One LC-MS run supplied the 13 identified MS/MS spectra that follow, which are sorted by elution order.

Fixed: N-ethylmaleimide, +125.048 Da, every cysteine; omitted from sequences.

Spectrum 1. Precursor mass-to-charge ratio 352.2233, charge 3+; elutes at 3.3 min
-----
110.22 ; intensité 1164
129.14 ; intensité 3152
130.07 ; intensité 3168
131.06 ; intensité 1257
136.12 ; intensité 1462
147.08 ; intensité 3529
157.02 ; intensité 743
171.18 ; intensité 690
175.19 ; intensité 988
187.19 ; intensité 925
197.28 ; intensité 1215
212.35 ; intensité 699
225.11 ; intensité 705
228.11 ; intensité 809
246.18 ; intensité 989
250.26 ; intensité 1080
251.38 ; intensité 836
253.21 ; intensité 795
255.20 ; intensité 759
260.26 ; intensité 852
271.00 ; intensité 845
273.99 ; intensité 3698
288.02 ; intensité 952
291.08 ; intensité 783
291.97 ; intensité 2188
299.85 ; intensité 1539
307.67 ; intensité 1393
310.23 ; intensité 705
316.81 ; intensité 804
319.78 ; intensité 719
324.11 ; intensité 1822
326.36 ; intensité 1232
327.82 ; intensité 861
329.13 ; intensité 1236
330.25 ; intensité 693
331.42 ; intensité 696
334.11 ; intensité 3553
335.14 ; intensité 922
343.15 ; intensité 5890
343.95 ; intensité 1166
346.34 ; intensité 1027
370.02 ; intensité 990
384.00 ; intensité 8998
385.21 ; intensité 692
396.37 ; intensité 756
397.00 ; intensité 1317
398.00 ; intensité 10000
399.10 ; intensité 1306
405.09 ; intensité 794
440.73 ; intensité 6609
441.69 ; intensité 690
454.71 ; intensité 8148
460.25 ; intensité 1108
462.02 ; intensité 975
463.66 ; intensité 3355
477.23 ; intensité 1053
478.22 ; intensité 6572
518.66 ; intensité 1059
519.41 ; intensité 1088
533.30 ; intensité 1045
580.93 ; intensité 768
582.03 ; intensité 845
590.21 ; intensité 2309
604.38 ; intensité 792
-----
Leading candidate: KGTTIRHLK with an M+1 precursor, probability 98%
Calculated mass: 1052.6455 Da
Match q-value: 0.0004
Neutral mass: 1053.648 Da (M+1 peak)
Peak assignments: [(147.08, "y1"), (260.26, "y2"), (334.11, "y5++"), (384.00, "y6++"), (463.66, "y8++"), (329.13, "b6++"), (398.00, "b7++"), (454.71, "b8++"), (129.14, "y1-H2O"), (110.22, "imm H")]

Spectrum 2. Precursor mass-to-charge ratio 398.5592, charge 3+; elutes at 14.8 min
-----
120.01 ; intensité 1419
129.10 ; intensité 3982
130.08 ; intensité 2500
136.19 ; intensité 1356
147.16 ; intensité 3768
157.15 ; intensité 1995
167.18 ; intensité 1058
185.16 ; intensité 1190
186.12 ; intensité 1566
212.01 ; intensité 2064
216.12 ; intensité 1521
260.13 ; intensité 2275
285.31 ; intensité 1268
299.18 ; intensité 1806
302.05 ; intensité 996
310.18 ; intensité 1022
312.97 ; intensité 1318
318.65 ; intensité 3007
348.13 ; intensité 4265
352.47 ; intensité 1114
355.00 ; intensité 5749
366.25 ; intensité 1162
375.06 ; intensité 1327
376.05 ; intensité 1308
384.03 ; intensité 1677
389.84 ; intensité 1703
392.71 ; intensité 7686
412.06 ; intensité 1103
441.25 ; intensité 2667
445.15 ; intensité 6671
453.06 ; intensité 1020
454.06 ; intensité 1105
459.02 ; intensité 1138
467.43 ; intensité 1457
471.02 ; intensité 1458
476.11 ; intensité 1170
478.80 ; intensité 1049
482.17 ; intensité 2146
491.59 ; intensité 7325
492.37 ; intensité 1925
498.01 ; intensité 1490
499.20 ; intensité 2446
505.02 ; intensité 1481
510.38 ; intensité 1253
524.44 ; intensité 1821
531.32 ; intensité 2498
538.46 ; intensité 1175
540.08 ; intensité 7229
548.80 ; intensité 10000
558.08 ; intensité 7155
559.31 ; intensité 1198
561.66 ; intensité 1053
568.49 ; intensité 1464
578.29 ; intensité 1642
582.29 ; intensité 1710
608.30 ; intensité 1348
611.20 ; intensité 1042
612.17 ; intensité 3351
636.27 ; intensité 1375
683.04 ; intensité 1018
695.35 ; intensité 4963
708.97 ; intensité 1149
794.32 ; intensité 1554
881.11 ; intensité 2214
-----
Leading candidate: PNTSVHIGQLK, probability 99%
Calculated mass: 1192.6564 Da
Precursor mass error: -0.5 ppm
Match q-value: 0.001
Neutral mass: 1192.656 Da
Peak assignments: [(147.16, "y1"), (260.13, "y2"), (445.15, "y4"), (695.35, "y6"), (348.13, "y6++"), (794.32, "y7"), (441.25, "y8++"), (491.59, "y9++"), (548.80, "y10++"), (212.01, "b2"), (499.20, "b5"), (636.27, "b6"), (318.65, "b6++"), (375.06, "b7++"), (524.44, "b10++"), (129.10, "y1-H2O"), (366.25, "b7-H2O++ or y10+++"), (392.71, "p-H2O+++")]

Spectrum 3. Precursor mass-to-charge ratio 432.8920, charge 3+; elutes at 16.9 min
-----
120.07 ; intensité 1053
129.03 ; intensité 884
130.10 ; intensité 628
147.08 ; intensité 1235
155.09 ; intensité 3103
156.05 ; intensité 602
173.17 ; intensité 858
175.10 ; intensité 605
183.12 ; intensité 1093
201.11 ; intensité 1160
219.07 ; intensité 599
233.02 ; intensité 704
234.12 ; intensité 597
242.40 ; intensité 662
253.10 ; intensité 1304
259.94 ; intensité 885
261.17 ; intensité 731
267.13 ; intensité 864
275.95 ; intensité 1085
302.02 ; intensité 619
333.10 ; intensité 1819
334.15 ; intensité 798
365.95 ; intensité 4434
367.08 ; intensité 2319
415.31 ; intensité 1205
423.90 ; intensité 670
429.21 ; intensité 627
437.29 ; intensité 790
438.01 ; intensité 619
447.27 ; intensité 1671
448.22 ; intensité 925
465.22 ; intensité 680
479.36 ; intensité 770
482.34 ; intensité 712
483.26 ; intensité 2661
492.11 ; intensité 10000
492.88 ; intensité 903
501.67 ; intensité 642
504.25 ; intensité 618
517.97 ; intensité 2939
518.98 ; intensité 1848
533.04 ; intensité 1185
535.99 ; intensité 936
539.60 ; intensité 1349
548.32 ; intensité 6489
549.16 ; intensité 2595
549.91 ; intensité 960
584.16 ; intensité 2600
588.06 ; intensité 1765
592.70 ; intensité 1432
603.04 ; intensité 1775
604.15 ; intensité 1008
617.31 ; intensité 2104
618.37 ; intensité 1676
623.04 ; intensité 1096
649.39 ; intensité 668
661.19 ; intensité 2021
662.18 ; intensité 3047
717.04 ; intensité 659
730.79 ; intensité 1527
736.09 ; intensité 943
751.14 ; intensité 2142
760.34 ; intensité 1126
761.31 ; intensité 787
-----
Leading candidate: EAIDHLVANGEK with an M+1 precursor, probability 99%
Calculated mass: 1294.6517 Da
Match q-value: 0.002
Neutral mass: 1295.654 Da (M+1 peak)
Peak assignments: [(147.08, "y1"), (275.95, "y2"), (333.10, "y3"), (447.27, "y4"), (617.31, "y6"), (492.11, "y9++"), (548.32, "y10++"), (584.16, "y11++"), (201.11, "b2"), (482.34, "b9++"), (129.03, "y1-H2O"), (183.12, "b2-H2O"), (365.95, "y7++ or y10+++")]

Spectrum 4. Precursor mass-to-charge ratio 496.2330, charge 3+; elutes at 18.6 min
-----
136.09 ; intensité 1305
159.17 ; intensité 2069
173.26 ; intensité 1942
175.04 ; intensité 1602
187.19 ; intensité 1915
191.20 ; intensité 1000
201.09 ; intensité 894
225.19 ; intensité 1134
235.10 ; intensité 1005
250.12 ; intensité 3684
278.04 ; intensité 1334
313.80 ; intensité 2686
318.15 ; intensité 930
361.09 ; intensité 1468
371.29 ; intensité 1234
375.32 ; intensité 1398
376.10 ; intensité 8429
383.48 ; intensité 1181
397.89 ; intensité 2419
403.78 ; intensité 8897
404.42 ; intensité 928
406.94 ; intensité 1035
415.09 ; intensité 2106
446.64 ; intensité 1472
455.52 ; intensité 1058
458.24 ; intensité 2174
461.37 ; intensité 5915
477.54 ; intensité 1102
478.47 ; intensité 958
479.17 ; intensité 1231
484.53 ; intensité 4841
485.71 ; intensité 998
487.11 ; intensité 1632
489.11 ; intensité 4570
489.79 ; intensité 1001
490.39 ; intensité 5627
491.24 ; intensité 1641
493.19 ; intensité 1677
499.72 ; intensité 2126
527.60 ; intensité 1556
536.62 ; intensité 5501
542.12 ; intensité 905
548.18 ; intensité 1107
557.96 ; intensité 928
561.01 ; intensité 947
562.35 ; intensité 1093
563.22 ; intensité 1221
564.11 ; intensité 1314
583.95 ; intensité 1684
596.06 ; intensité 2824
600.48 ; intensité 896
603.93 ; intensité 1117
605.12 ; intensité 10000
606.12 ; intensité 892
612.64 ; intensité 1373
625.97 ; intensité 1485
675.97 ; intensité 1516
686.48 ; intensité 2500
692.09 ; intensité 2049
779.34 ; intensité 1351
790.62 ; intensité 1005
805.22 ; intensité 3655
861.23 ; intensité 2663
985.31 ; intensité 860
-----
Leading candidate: NYHSLMDHLGSGR, probability 99%
Calculated mass: 1485.6783 Da
Precursor mass error: -0.8 ppm
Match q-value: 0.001
Neutral mass: 1485.677 Da
Peptide ends: one end was not made by the enzyme
Peak assignments: [(175.04, "y1"), (376.10, "y4"), (489.11, "y5"), (313.80, "y6++"), (985.31, "y9"), (493.19, "y9++"), (536.62, "y10++"), (605.12, "y11++"), (403.78, "y11+++"), (278.04, "b2"), (415.09, "b3"), (861.23, "b7"), (499.72, "b8++"), (250.12, "a2"), (371.29, "y7++ or b9+++"), (490.39, "p-H2O+++"), (136.09, "imm Y")]

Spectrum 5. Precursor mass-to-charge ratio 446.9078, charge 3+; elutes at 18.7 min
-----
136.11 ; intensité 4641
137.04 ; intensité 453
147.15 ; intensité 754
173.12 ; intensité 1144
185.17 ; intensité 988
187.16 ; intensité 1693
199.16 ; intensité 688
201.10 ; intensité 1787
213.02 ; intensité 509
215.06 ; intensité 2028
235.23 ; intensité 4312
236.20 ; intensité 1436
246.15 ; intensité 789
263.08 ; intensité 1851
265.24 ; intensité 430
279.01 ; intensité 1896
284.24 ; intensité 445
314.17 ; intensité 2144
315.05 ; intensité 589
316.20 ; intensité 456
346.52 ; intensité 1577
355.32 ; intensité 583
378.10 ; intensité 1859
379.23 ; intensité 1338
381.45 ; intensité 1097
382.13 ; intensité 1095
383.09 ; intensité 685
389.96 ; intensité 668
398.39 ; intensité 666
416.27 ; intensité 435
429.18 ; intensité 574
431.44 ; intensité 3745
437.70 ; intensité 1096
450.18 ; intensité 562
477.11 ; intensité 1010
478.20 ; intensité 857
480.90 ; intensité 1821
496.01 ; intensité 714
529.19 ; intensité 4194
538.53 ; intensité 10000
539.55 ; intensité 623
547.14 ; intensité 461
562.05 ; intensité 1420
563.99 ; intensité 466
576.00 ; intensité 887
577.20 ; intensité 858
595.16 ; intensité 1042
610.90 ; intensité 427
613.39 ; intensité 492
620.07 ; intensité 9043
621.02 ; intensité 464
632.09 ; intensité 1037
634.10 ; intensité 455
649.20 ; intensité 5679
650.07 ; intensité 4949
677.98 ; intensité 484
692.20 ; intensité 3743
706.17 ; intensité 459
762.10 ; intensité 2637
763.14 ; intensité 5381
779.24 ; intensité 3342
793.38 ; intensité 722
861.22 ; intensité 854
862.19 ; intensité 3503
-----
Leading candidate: VYDVVISDGSRK with an M+1 precursor, probability 99%
Calculated mass: 1336.6987 Da
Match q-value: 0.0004
Neutral mass: 1337.702 Da (M+1 peak)
Peak assignments: [(147.15, "y1"), (562.05, "y5"), (649.20, "y6"), (381.45, "y7++"), (431.44, "y8++"), (480.90, "y9++"), (538.53, "y10++"), (620.07, "y11++"), (263.08, "b2"), (378.10, "b3"), (477.11, "b4"), (429.18, "y4-H2O"), (136.11, "imm Y")]

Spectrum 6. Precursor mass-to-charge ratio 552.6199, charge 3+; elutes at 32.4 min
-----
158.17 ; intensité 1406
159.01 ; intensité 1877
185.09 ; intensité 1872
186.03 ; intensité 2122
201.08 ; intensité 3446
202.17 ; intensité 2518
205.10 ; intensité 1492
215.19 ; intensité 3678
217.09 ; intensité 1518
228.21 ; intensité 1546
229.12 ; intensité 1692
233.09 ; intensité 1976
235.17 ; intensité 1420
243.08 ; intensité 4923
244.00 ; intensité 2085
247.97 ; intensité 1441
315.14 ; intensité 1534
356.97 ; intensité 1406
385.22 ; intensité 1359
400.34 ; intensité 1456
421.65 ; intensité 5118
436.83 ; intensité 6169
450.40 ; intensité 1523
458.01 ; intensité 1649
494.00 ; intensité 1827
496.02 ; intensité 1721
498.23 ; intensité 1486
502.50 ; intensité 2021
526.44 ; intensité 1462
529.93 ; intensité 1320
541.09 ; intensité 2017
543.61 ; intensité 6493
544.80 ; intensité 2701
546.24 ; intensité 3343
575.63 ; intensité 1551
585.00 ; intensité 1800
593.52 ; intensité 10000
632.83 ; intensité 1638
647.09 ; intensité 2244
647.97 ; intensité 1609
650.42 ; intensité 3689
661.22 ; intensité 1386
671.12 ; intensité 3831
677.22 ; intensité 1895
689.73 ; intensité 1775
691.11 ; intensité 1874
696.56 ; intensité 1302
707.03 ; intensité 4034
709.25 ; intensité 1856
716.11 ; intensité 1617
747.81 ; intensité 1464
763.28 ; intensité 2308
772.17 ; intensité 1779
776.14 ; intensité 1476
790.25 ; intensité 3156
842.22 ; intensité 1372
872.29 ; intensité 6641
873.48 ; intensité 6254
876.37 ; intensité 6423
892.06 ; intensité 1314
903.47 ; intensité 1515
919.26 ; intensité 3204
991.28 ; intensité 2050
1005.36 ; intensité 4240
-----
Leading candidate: IEINPSEPQYVHTK with an M+1 precursor, probability 99%
Calculated mass: 1653.8362 Da
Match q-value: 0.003
Neutral mass: 1654.838 Da (M+1 peak)
Peak assignments: [(247.97, "y2"), (385.22, "y3"), (647.09, "y5"), (872.29, "y7"), (436.83, "y7++"), (593.52, "y10++"), (650.42, "y11++"), (707.03, "y12++"), (243.08, "b2"), (215.19, "a2"), (546.24, "p-H2O+++")]

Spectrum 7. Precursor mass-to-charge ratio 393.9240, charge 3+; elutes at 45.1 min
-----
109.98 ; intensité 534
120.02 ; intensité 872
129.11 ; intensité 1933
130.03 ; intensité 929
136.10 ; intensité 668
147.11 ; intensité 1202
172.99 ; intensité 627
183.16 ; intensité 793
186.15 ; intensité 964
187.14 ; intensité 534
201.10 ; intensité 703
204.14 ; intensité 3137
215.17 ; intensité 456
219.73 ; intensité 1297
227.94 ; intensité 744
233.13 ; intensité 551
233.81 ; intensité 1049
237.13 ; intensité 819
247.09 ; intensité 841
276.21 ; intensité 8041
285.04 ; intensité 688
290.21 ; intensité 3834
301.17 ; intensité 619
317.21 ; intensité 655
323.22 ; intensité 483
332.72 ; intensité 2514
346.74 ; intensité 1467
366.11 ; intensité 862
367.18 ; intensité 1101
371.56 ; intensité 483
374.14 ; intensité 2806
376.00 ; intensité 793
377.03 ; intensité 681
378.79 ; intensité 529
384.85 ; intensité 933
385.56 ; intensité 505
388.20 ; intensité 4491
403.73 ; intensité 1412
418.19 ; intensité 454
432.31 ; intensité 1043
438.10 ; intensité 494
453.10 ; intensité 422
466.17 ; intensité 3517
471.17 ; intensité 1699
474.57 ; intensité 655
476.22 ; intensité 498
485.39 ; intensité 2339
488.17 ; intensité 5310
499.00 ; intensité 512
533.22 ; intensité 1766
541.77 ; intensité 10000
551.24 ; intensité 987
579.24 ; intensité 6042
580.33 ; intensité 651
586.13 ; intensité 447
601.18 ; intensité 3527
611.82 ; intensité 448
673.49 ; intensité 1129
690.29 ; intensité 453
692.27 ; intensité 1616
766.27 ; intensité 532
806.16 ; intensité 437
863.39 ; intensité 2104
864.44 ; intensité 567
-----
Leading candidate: PLRVILNGLGK, probability 99%
Calculated mass: 1178.7499 Da
Precursor mass error: +0.2 ppm
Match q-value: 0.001
Neutral mass: 1178.750 Da
Peak assignments: [(147.11, "y1"), (204.14, "y2"), (317.21, "y3"), (374.14, "y4"), (488.17, "y5"), (601.18, "y6"), (301.17, "y6++"), (485.39, "y9++"), (541.77, "y10++"), (367.18, "b3"), (466.17, "b4"), (233.81, "b4++"), (579.24, "b5"), (290.21, "b5++"), (692.27, "b6"), (346.74, "b6++"), (403.73, "b7++"), (863.39, "b8"), (432.31, "b8++"), (471.17, "y5-NH3"), (388.20, "p-H2O+++"), (580.33, "b5 M+1"), (864.44, "b8 M+1")]

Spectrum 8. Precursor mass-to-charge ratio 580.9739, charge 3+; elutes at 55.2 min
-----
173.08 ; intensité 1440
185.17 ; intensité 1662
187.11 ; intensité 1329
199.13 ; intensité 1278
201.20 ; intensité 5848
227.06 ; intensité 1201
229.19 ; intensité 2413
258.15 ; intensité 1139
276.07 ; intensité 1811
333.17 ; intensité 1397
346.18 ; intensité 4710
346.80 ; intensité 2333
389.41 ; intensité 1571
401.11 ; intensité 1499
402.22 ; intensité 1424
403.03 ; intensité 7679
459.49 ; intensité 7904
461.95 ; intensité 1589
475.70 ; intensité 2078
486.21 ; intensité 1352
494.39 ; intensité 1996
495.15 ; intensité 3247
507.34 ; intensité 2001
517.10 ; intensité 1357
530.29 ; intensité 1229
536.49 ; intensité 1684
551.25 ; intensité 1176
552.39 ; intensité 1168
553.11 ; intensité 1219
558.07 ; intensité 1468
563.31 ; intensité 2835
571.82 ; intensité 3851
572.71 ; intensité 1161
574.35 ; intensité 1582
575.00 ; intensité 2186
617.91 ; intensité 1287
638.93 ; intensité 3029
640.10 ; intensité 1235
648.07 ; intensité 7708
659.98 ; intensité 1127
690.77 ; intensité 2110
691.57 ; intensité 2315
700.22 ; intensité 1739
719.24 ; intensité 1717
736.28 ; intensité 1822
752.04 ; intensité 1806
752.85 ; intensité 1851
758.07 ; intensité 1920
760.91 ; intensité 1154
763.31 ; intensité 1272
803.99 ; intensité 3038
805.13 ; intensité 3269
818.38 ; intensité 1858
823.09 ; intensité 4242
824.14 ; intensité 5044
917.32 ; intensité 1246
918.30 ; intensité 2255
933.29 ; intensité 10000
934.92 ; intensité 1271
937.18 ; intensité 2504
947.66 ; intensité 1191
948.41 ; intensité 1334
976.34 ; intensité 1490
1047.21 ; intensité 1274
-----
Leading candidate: HRPNADILAITFDEK with an M+1 precursor, probability 98%
Calculated mass: 1738.9002 Da
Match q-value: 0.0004
Neutral mass: 1739.900 Da (M+1 peak)
Peak assignments: [(638.93, "y5"), (752.04, "y6"), (823.09, "y7"), (617.91, "y11++"), (346.18, "b6++"), (803.99, "b7"), (917.32, "b8"), (495.15, "b9++"), (551.25, "b10++"), (558.07, "b5-H2O"), (403.03, "b7++ or y7-H2O++"), (459.49, "b8++ or y8-H2O++"), (640.10, "y5 M+1")]

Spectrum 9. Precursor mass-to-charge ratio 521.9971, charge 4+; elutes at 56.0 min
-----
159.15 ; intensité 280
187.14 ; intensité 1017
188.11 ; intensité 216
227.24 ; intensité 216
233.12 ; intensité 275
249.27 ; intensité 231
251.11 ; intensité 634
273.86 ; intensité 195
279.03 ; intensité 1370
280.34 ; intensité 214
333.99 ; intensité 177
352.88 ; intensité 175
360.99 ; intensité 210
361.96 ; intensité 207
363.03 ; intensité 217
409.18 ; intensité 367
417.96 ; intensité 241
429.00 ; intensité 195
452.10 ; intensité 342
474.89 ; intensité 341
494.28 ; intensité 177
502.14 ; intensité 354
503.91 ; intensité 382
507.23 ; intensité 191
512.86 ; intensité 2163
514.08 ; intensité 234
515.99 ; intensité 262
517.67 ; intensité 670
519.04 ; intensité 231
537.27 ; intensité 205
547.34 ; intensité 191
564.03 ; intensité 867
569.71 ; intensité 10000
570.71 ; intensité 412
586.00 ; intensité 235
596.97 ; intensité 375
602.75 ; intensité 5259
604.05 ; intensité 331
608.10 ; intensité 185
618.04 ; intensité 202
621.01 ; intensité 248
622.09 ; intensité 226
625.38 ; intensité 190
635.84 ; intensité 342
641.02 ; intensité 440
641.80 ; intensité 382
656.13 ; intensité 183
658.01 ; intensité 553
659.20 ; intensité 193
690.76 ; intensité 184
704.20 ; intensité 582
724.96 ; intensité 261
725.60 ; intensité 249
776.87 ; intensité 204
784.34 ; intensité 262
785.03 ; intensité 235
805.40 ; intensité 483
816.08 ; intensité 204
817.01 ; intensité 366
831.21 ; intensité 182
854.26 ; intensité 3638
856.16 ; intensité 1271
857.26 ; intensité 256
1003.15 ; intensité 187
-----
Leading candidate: YDVPNDRLEMFTQYHR with an M+1 precursor, probability 98%
Calculated mass: 2082.9582 Da
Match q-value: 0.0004
Neutral mass: 2083.959 Da (M+1 peak)
Peak assignments: [(854.26, "y13++"), (569.71, "y13+++"), (602.75, "y14+++"), (279.03, "b2"), (564.03, "y13-NH3+++ or y13-H2O+++")]

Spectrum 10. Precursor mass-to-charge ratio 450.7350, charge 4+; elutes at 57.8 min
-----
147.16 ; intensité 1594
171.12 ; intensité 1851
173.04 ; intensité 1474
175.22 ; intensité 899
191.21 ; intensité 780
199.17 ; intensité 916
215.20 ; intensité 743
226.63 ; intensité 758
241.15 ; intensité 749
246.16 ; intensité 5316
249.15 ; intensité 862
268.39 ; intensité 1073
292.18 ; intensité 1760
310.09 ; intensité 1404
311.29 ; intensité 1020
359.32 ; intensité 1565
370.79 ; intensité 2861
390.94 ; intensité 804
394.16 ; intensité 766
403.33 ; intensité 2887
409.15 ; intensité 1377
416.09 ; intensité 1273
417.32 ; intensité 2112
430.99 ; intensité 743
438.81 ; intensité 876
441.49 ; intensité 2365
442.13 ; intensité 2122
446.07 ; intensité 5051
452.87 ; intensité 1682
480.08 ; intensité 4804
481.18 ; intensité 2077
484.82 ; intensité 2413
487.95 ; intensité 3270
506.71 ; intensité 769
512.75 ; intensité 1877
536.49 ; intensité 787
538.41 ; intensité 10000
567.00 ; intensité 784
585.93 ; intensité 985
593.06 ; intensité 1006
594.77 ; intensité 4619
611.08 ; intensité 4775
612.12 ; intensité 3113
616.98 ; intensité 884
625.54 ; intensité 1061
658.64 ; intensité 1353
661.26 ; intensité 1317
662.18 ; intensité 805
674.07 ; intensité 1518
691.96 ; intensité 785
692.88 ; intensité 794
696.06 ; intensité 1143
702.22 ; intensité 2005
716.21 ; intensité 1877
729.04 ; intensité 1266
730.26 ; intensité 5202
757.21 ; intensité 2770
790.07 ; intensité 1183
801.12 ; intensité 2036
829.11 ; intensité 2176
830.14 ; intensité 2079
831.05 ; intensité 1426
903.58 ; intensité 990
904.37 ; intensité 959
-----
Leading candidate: TAHVAMLTALEHYDVK with an M+1 precursor, probability 99%
Calculated mass: 1797.9084 Da
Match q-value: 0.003
Neutral mass: 1798.911 Da (M+1 peak)
Peak assignments: [(147.16, "y1"), (246.16, "y2"), (661.26, "y5"), (790.07, "y6"), (487.95, "y8++"), (538.41, "y9++"), (359.32, "y9+++"), (594.77, "y10++"), (696.06, "y12++"), (173.04, "b2"), (310.09, "b3"), (409.15, "b4"), (480.08, "b5"), (611.08, "b6"), (446.07, "p-H2O++++"), (481.18, "b5 M+1")]

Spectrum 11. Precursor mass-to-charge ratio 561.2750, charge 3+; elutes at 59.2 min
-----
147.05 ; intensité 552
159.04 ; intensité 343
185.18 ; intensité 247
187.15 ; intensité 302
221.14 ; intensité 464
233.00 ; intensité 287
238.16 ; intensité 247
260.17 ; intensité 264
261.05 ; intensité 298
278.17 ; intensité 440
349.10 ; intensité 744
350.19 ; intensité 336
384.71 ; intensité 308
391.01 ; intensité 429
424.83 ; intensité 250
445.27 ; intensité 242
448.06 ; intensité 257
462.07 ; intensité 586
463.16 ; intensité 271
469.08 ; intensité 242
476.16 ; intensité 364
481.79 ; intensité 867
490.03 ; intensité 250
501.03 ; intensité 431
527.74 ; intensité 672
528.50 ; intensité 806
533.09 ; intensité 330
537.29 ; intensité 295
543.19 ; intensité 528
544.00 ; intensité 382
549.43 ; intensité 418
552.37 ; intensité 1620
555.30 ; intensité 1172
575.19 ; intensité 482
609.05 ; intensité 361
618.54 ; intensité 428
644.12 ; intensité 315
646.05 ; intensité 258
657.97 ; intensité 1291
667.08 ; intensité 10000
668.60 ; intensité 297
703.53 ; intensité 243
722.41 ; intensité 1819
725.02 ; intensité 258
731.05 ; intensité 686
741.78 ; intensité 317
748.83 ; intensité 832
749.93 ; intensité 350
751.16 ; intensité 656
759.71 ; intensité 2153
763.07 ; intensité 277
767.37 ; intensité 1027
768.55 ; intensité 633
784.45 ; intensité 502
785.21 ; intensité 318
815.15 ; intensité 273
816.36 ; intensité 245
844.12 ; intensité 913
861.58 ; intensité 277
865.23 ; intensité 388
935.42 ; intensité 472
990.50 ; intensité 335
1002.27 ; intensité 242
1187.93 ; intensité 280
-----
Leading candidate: YGQPSFHTSVADMLK with an M+1 precursor, probability 98%
Calculated mass: 1679.7977 Da
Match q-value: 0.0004
Neutral mass: 1680.803 Da (M+1 peak)
Peak assignments: [(147.05, "y1"), (260.17, "y2"), (667.08, "y12++"), (731.05, "y13++"), (759.71, "y14++"), (221.14, "b2"), (349.10, "b3"), (533.09, "b5"), (657.97, "y12-H2O++"), (481.79, "y13-H2O+++"), (555.30, "p-H2O+++")]

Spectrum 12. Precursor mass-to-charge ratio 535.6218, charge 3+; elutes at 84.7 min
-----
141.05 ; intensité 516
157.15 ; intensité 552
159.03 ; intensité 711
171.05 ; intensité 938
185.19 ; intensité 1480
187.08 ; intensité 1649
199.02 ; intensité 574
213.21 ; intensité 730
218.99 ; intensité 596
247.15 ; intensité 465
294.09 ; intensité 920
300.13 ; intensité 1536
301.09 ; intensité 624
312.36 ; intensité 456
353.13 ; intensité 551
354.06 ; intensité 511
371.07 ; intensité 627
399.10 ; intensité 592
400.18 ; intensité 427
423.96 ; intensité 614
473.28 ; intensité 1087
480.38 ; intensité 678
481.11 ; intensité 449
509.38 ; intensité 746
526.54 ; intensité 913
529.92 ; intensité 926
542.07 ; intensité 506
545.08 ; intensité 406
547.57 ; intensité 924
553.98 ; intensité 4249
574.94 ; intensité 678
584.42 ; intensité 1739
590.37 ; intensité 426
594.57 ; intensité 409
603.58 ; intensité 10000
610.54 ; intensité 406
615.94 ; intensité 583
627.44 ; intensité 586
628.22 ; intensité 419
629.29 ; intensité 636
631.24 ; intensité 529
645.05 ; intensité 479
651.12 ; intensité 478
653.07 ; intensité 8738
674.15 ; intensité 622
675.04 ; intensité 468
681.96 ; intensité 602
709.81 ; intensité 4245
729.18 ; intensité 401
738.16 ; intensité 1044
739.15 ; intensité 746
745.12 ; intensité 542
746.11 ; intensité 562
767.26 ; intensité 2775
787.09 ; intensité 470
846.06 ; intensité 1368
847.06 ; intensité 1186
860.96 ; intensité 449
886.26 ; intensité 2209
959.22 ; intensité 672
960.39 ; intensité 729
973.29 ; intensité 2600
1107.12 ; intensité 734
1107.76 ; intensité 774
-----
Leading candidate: ADIVVFLTAHNEFK with an M+1 precursor, probability 99%
Calculated mass: 1602.8406 Da
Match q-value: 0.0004
Neutral mass: 1603.844 Da (M+1 peak)
Peak assignments: [(294.09, "y2"), (674.15, "y5"), (423.96, "y7++"), (553.98, "y9++"), (603.58, "y10++"), (653.07, "y11++"), (709.81, "y12++"), (473.28, "y12+++"), (767.26, "y13++"), (187.08, "b2"), (300.13, "b3"), (399.10, "b4"), (159.03, "a2")]

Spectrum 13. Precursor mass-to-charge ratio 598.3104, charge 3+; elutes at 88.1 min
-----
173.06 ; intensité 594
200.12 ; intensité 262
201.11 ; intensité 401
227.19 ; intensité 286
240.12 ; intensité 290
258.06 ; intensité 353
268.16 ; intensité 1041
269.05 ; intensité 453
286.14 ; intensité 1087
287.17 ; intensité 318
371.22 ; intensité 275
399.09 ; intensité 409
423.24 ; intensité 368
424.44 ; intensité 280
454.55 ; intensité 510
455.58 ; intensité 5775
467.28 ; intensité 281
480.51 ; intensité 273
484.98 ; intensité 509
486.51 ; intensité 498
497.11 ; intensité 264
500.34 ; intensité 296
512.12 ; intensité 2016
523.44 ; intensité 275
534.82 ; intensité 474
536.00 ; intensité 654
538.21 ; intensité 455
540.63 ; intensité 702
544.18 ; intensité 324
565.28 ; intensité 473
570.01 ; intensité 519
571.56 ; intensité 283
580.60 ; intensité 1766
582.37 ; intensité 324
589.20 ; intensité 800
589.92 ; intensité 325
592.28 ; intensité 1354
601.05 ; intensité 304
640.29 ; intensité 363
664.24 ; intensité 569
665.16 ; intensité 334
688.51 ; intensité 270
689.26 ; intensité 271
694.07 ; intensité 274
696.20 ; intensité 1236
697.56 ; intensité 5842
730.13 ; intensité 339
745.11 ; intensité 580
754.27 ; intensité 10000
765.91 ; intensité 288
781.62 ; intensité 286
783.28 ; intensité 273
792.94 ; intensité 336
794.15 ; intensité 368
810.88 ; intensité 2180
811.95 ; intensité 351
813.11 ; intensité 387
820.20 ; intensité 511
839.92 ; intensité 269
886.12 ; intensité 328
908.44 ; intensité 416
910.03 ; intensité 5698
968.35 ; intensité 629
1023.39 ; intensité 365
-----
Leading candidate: GDILSREDLEQIFEK with an M+1 precursor, probability 98%
Calculated mass: 1790.9050 Da
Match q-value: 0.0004
Neutral mass: 1791.909 Da (M+1 peak)
Peak assignments: [(423.24, "y3"), (664.24, "y5"), (697.56, "y11++"), (754.27, "y12++"), (810.88, "y13++"), (173.06, "b2"), (286.14, "b3"), (399.09, "b4"), (500.34, "b9++"), (268.16, "b3-H2O"), (592.28, "p-H2O+++")]

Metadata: enzyme=trypsin. Precursors were fragmented using HCD; instrument: Orbitrap Fusion Lumos. MS2 resolution: low (0.5 m/z tolerance).